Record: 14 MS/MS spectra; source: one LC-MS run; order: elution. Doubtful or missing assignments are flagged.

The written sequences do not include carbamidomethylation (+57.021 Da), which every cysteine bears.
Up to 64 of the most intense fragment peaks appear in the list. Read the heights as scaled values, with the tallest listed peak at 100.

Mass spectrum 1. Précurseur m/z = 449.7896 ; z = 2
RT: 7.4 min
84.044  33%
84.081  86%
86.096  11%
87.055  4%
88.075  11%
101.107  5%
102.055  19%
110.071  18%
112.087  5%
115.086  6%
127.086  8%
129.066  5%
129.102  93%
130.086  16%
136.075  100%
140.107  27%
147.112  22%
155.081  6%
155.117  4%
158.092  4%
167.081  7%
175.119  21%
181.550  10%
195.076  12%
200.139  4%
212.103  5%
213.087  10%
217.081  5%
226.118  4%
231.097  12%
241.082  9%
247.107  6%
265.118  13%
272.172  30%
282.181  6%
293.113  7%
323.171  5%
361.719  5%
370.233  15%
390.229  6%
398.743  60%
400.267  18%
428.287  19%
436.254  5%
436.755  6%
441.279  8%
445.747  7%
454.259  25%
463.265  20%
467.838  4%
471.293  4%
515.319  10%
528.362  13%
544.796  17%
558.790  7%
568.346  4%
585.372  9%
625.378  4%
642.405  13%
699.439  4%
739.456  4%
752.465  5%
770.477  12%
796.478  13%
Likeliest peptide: KASK(+56.03)PK(+56.03)K
Probability: 0.40
Peak annotations: y1 (147.11); y3 (428.29); y5 (699.44); y6 (770.48); b2 (200.14); b4 (471.29); b5 (568.35); b6 (752.47); y1-H2O (129.10); y1-NH3 (130.09); a1 (101.11); precursor-NH3++ (441.28); immonium K-NH3 (84.08)

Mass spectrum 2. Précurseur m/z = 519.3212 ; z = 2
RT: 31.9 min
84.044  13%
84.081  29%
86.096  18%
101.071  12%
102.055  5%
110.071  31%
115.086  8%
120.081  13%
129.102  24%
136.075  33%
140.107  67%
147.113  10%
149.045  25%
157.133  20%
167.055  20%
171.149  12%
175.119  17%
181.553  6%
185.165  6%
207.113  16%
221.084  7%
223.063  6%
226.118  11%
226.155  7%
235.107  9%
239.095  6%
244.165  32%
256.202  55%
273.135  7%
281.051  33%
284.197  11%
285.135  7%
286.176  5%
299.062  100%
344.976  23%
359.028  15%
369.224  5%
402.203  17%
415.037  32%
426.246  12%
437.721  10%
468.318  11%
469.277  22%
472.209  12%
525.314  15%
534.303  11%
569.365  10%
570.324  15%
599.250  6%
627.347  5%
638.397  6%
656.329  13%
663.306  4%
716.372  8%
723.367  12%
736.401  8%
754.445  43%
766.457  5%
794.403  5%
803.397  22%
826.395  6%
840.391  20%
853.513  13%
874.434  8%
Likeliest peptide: K(+56.03)VK(+56.03)TPQPK
Probability: 0.90
Calculated monoisotopic mass: 1036.6281 Da
Explained intensity: 30%
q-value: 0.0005
Source protein: Histone H1.3 (H1-3, P16402)
Peak annotations: y1 (147.11); y2 (244.17); y4 (469.28); y5 (570.32); y6 (754.45); y7 (853.51); b2 (284.20); b3 (468.32); b4 (569.37); y1-H2O (129.10); y2-H2O (226.16); a1 (157.13); a2 (256.20); immonium Q-NH3 (84.04); immonium K-NH3 (84.08); immonium Q (101.07)

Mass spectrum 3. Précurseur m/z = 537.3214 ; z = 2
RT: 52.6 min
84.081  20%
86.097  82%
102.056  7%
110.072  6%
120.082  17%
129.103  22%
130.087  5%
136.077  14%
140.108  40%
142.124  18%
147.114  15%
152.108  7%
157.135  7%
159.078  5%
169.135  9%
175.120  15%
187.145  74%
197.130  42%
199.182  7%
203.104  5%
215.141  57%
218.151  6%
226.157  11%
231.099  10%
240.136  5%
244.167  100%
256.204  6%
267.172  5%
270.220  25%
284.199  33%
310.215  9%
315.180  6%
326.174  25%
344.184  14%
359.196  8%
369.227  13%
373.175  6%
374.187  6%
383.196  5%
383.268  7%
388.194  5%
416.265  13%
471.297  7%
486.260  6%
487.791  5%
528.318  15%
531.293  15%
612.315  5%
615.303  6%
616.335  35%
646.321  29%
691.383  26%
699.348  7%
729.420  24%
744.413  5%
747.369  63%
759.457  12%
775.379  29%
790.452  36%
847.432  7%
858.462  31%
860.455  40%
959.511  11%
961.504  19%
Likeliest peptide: VK(+56.03)VYGPGVAK
Probability: 0.40
Peak annotations: y1 (147.11); y2 (218.15); y5 (471.30); y6 (528.32); y7 (691.38); y8 (790.45); y9++ (487.79); b2 (284.20); b3 (383.27); y1-H2O (129.10); y1-NH3 (130.09); b2-NH3 (267.17); a2 (256.20); immonium K-NH3 (84.08); immonium Y (136.08)

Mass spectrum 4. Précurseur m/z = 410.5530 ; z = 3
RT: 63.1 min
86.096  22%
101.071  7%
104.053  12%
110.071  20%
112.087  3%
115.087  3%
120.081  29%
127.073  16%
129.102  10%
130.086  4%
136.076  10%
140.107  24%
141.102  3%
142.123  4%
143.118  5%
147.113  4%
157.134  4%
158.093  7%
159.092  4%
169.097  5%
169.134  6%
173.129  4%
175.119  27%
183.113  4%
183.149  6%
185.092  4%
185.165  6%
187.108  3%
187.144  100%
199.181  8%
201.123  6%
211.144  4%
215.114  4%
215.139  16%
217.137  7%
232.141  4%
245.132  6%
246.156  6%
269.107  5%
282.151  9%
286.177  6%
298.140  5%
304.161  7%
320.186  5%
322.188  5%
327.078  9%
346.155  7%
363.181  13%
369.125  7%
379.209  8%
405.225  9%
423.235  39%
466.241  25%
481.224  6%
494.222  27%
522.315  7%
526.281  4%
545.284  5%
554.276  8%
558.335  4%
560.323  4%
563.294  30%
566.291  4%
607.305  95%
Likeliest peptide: TK(+56.03)HMLPSGFR
Probability: 0.90
Calculated monoisotopic mass: 1228.6387 Da
Explained intensity: 35%
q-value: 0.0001
Source protein: Large ribosomal subunit protein eL32 (RPL32, P62910)
Peak annotations: y1 (175.12); y2 (322.19); y3 (379.21); y4 (466.24); y5 (563.29); y5++ (282.15); b2 (286.18); b3 (423.24); b4 (554.28); y1-NH3 (158.09); y5-H2O (545.28); b3-H2O (405.23); a4 (526.28); immonium L/I (86.10); immonium M (104.05); immonium H (110.07); immonium R-NH3 (112.09); immonium F (120.08)

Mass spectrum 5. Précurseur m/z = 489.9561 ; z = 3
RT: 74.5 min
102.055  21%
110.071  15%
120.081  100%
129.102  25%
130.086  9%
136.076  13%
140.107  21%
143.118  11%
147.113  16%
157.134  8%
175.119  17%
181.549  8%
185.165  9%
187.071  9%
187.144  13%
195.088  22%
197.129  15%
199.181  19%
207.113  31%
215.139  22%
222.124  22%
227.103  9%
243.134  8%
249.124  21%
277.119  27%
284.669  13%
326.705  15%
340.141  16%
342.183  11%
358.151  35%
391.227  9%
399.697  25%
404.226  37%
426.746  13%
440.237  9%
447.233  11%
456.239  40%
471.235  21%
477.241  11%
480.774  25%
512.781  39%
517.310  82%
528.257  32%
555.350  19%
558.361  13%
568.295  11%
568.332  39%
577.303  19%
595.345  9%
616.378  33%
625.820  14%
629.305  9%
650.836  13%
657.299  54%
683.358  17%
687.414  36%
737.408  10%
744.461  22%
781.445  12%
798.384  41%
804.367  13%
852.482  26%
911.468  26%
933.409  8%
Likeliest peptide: KK(+56.03)IEPEAVLQTR
Probability: 0.55
Runners-up: K(+56.03)KIEPEAVLQTR, probability 0.30
Too few site-determining ions to place the modification firmly.
Source protein: Band 4.1-like protein 1 (EPB41L1, Q9H4G0)
Peak annotations (best match): y1 (175.12); y3 (404.23); y4 (517.31); y5 (616.38); y6 (687.41); b4 (555.35); b5++ (326.71); b6 (781.45); b6++ (391.23); b7 (852.48); b7++ (426.75); immonium E (102.06)

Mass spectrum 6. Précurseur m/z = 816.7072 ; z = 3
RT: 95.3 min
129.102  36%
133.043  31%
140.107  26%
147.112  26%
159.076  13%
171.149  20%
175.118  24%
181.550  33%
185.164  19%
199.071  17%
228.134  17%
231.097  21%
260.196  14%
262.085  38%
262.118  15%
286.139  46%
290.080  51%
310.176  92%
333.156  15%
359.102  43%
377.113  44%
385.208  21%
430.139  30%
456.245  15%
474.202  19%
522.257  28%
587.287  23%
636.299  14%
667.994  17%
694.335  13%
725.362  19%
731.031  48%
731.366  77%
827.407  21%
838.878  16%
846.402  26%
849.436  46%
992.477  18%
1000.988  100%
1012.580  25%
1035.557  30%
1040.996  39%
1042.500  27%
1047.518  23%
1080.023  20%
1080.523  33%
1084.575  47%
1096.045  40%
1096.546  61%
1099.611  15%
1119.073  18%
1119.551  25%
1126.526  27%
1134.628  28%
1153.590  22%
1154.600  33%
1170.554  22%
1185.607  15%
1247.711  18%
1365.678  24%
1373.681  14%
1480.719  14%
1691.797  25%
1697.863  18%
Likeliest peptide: CESAPGCGVWQRPVIDNPN(+0.98)YK
Probability: 0.90
Calculated monoisotopic mass: 2447.0998 Da
Explained intensity: 34%
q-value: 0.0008
Source protein: Calnexin (CANX, P27824)
Peak annotations: y1 (147.11); y2 (310.18); y4 (522.26); y5 (636.30); y17++ (1000.99); y19++ (1080.02); b2 (290.08); b3 (377.11); y1-H2O (129.10); y7-H2O (846.40); y17-NH3++ (992.48); b3-H2O (359.10); b4-H2O (430.14); a1 (133.04); a2 (262.09); y19++ isotope (1080.52)

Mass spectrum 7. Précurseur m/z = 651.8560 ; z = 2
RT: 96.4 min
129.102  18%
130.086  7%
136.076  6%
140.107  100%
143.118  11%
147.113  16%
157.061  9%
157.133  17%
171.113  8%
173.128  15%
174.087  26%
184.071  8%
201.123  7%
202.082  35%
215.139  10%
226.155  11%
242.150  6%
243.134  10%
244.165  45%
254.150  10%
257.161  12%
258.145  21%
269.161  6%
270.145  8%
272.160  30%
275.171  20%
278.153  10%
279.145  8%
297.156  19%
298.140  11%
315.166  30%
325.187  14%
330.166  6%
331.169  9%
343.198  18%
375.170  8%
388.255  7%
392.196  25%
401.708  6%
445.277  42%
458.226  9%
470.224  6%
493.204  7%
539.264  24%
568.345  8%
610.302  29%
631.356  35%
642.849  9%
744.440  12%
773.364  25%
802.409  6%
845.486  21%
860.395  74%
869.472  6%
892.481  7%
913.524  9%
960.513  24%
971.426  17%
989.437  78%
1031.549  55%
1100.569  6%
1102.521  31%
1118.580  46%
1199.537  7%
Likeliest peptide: K(+56.03)SADTLWGIQK
Probability: 0.90
Calculated monoisotopic mass: 1301.6980 Da
Explained intensity: 41%
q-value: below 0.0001
Source protein: L-lactate dehydrogenase A chain (LDHA, P00338)
Peak annotations: y1 (147.11); y2 (275.17); y3 (388.26); y4 (445.28); y5 (631.36); y6 (744.44); y7 (845.49); y8 (960.51); y9 (1031.55); y10 (1118.58); b2 (272.16); b3 (343.20); b4 (458.23); y1-H2O (129.10); y1-NH3 (130.09); y2-H2O (257.16); y2-NH3 (258.15); y10-H2O (1100.57); b2-H2O (254.15); b3-H2O (325.19); a1 (157.13); a2 (244.17); precursor-H2O++ (642.85); internal DTL (330.17)

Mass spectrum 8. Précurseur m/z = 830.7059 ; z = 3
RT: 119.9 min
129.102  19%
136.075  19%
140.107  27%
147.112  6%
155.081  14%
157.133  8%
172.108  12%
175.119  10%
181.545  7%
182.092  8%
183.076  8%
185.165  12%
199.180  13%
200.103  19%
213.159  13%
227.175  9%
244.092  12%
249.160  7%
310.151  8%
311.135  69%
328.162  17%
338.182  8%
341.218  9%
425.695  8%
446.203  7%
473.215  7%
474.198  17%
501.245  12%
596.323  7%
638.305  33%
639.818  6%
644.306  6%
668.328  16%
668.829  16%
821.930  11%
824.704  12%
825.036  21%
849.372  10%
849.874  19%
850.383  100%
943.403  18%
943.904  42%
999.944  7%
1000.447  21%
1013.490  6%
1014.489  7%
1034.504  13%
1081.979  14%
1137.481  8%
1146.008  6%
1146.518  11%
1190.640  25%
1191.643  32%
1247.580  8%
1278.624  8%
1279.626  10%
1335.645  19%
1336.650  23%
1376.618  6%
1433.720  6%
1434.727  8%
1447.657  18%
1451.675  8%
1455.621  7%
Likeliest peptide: QAQYLGMSCDGPFK(+56.03)PDHYRY as its M+1 isotope
Probability: 0.90
Calculated monoisotopic mass: 2488.0940 Da
Explained intensity: 66%
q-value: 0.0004
Source protein: Adenosylhomocysteinase (AHCY, P23526)
Peak annotations: y2 (338.18); y3 (501.25); y4 (638.31); y6 (850.38); y6++ (425.70); y7 (1034.50); y9 (1278.62); y9++ (639.82); y10 (1335.65); y10++ (668.33); y13++ (849.37); y15++ (943.40); y16++ (999.94); b2 (200.10); b3 (328.16); b2-H2O (182.09); b2-NH3 (183.08); b3-H2O (310.15); b3-NH3 (311.14); b4-H2O (473.22); b4-NH3 (474.20); b6-NH3 (644.31); b19-NH3++ (1146.01); a2 (172.11); precursor-NH3+++ (824.70); internal GP (155.08); immonium Y (136.08); y10++ isotope (668.83); precursor-NH3+++ isotope (825.04); y13++ isotope (849.87); y15++ isotope (943.90); y16++ isotope (1000.45); b19-NH3++ isotope (1146.52); y9 isotope (1279.63); y10 isotope (1336.65)

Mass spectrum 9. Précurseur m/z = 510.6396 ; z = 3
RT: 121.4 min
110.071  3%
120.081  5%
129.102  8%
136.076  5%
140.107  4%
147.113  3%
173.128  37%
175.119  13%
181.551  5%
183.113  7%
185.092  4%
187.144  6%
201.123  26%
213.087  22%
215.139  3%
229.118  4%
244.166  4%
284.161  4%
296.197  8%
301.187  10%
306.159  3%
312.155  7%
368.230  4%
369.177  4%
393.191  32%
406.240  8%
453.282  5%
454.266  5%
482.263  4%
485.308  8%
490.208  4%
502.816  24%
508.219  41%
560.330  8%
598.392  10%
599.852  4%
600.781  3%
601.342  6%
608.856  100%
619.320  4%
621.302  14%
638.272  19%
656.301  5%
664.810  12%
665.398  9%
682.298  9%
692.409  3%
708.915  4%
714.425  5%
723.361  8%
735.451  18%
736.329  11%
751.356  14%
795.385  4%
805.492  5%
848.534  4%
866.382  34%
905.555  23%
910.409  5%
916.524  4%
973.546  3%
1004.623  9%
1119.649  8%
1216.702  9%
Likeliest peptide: ISIPDVGLHLK(+56.03)GPK
Probability: 0.90
Calculated monoisotopic mass: 1528.8977 Da
Explained intensity: 59%
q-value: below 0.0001
Source protein: Neuroblast differentiation-associated protein AHNAK (AHNAK, Q09666)
Peak annotations: y1 (147.11); y2 (244.17); y3 (301.19); y4 (485.31); y5 (598.39); y6 (735.45); y6++ (368.23); y7 (848.53); y8 (905.56); y8++ (453.28); y9 (1004.62); y9++ (502.82); y10 (1119.65); y10++ (560.33); y11 (1216.70); y11++ (608.86); y11+++ (406.24); y12++ (665.40); y13++ (708.92); b2 (201.12); b13++ (692.41); y1-H2O (129.10); y3-NH3 (284.16); y11-H2O++ (599.85); b2-H2O (183.11); b3-H2O (296.20); a2 (173.13); internal PD-CO (185.09); internal PD (213.09); internal PDV (312.16); internal PDVG (369.18); internal PDVGL (482.26); internal PDVGLH (619.32); immonium H (110.07)

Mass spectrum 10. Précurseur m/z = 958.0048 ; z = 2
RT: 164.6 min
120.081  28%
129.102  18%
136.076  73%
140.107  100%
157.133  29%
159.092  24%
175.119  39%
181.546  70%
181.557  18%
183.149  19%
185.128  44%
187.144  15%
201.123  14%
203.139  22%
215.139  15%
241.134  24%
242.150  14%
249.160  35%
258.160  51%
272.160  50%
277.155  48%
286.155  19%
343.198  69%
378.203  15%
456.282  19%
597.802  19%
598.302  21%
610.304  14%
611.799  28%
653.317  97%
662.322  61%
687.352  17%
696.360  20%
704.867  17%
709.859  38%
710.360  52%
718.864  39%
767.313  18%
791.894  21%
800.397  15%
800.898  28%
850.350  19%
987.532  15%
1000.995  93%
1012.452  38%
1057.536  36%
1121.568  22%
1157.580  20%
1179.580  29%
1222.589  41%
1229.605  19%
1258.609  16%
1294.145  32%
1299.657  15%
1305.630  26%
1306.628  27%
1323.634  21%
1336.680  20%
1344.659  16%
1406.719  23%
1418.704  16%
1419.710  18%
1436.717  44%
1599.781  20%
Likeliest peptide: SK(+56.03)ALGSDHCPITLYLAL
Probability: 0.90
Calculated monoisotopic mass: 1913.9921 Da
Explained intensity: 51%
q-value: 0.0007
Source protein: DNA repair nuclease/redox regulator APEX1 (APEX1, P27695)
Peak annotations: y2 (203.14); b2 (272.16); b3 (343.20); b4 (456.28); b9 (1012.45); b11 (1222.59); b11++ (611.80); b12 (1323.63); b12++ (662.32); b13 (1436.72); b13++ (718.86); b14 (1599.78); b14++ (800.40); y2-H2O (185.13); b12-H2O (1305.63); b12-H2O++ (653.32); b13-H2O (1418.70); b13-H2O++ (709.86); internal IT-CO (187.14); internal IT (215.14); internal ALG (242.15); internal LY-CO (249.16); internal LY (277.16); internal TLY (378.20); immonium Y (136.08); b13-H2O++ isotope (710.36); b14++ isotope (800.90); b12-H2O isotope (1306.63); b13-H2O isotope (1419.71)

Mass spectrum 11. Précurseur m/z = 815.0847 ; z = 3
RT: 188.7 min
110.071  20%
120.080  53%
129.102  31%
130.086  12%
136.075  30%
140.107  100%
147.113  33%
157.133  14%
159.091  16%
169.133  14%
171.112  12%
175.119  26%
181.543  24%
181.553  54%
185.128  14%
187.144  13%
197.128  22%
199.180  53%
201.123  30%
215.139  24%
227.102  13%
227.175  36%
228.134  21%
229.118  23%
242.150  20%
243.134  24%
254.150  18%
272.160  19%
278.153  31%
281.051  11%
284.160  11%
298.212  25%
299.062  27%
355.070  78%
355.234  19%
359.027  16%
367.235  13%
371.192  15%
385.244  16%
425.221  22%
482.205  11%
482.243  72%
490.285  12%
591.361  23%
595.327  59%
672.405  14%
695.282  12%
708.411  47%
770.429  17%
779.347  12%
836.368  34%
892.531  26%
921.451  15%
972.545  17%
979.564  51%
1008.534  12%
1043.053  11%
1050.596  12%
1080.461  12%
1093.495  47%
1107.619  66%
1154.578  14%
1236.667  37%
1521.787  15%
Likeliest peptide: LIASYCNVGDIEGASK(+56.03)ILGFMK as its M+1 isotope
Probability: 0.90
Calculated monoisotopic mass: 2441.2335 Da
Explained intensity: 59%
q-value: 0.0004
Source protein: Leucine-rich PPR motif-containing protein, mitochondrial (LRPPRC, P42704)
Peak annotations: y1 (147.11); y2 (278.15); y3 (425.22); y4 (482.24); y5 (595.33); y6 (708.41); y7 (892.53); y8 (979.56); y8++ (490.29); y9 (1050.60); y10 (1107.62); y11 (1236.67); y14 (1521.79); b2 (227.18); b3 (298.21); b4 (385.24); b8 (921.45); b10 (1093.50); y1-H2O (129.10); y1-NH3 (130.09); b4-H2O (367.24); a2 (199.18); internal IA-CO (157.13); internal LG (171.11); internal IA (185.13); internal DI-CO (201.12); internal IE-CO (215.14); internal DI (229.12); internal IE (243.13); internal SK(+56.03)-H2O (254.15); internal SK(+56.03) (272.16); internal IEGA (371.19); immonium F (120.08); immonium Y (136.08)

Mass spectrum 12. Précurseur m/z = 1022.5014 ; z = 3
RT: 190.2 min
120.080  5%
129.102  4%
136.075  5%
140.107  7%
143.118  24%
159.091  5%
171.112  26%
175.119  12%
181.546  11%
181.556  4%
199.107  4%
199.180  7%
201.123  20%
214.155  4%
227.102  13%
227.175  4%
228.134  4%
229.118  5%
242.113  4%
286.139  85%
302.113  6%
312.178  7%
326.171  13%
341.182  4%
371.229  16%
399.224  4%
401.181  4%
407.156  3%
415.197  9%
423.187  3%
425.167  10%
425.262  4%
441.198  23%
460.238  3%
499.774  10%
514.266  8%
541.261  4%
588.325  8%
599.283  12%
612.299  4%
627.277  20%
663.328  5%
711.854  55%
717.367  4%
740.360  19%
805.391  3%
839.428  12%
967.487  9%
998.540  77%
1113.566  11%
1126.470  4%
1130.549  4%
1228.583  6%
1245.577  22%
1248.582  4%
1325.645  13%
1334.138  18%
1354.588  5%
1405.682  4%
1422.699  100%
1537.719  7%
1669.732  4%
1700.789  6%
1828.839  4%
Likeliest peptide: GLDIPEVDWIVQYDPPDDPK(+56.03)EYIHR
Probability: 0.90
Calculated monoisotopic mass: 3064.4818 Da
Explained intensity: 82%
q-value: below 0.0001
Source protein: ATP-dependent RNA helicase DDX18 (DDX18, Q9NVP1)
Peak annotations: y1 (175.12); y2 (312.18); y3 (425.26); y4 (588.33); y5 (717.37); y7 (998.54); y7++ (499.77); y8 (1113.57); y9 (1228.58); y10 (1325.65); y10++ (663.33); y11 (1422.70); y11++ (711.85); y12 (1537.72); y13 (1700.79); y14 (1828.84); y21++ (1334.14); b2 (171.11); b3 (286.14); b4 (399.22); y11-NH3 (1405.68); a2 (143.12); a4 (371.23); internal PE-CO (199.11); internal LD-CO (201.12); internal PE (227.10); internal VQ (228.13); internal LD (229.12); internal DW (302.11); internal DIP (326.17); internal VDW (401.18); internal QYD (407.16); internal DWI (415.20); internal DPPD (425.17); internal PEVD (441.20); internal VDWI (514.27); internal PEVDW (627.28); internal PEVDWI (740.36); immonium Y (136.08); immonium W (159.09)

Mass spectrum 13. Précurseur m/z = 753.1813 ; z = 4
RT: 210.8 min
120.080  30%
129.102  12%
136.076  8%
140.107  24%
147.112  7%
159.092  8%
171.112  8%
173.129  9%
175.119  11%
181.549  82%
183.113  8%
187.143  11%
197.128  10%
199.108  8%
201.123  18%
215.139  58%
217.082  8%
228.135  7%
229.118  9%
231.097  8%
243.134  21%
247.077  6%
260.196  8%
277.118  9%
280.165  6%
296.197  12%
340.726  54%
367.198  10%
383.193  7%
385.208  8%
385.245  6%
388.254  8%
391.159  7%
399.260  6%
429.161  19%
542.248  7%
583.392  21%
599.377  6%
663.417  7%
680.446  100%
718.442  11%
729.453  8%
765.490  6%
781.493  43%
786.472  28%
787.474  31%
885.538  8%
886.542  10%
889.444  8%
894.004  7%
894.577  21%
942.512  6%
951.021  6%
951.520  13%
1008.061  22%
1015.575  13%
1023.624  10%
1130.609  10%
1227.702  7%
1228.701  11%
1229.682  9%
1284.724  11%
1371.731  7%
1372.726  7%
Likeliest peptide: VTLATLK(+56.03)MSVQPTVSLGGFEITPPVVLR
Probability: 0.40
Peak annotations: y1 (175.12); y5 (583.39); y6 (680.45); y6++ (340.73); y7 (781.49); y8 (894.58); y9 (1023.62); y11 (1227.70); y12 (1284.72); b2 (201.12); b4 (385.25); b6 (599.38); b11 (1228.70); y6-NH3 (663.42); b2-H2O (183.11); b3-H2O (296.20); b7-H2O (765.49); a2 (173.13); internal LGG (228.14); internal PTVS (385.21); internal GGFE (391.16); internal TLK(+56.03) (399.26); immonium F (120.08)

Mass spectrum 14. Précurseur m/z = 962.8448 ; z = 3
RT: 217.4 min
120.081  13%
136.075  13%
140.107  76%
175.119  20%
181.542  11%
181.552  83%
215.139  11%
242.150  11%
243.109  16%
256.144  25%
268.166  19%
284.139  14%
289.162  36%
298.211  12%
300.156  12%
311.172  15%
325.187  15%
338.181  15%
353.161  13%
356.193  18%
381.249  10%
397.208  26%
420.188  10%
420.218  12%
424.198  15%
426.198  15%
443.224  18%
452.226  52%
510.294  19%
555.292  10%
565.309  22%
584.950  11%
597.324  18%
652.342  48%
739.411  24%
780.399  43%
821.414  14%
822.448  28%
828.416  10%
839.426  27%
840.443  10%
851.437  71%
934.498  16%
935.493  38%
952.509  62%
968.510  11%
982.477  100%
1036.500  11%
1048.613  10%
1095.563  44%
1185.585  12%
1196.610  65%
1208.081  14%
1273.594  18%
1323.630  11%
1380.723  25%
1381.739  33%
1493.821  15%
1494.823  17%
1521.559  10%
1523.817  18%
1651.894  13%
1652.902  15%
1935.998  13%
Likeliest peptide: QNISPDK(+56.03)IPWSALK(+56.03)TLMAQSIYGGR
Probability: 0.90
Calculated monoisotopic mass: 2885.5109 Da
Explained intensity: 63%
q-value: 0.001
Source protein: Cytoplasmic dynein 1 heavy chain 1 (DYNC1H1, Q14204)
Peak annotations: y1 (175.12); y3 (289.16); y4 (452.23); y5 (565.31); y6 (652.34); y7 (780.40); y8 (851.44); y9 (982.48); y10 (1095.56); y11 (1196.61); y12 (1380.72); y13 (1493.82); y15 (1651.89); b2 (243.11); b3 (356.19); b4 (443.22); b7 (839.43); b7++ (420.22); b8 (952.51); b3-H2O (338.18); b4-NH3 (426.20); b7-H2O (821.41); b8-H2O (934.50); internal TL (215.14); internal PW-CO (256.14); internal PW (284.14); internal K(+56.03)I (298.21); internal DK(+56.03) (300.16); internal PDK(+56.03) (397.21); internal PDK(+56.03)I (510.29); internal PWSAL (555.29); internal PWSALK(+56.03) (739.41); immonium Y (136.08); y13 isotope (1494.82); y15 isotope (1652.90)

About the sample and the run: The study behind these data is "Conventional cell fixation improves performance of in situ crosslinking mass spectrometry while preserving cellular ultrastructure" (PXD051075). Species in the dataset: Escherichia coli and Homo sapiens. The sample: strain: A549; material: cells; treatment: 4% formaldehyde fixation; dose: 1 mM labeling reagent; time: 30 min labeling; medium: Ham's F-12K with 10% FBS. The enzyme used for digestion was trypsin. These are HCD spectra acquired on Orbitrap Eclipse.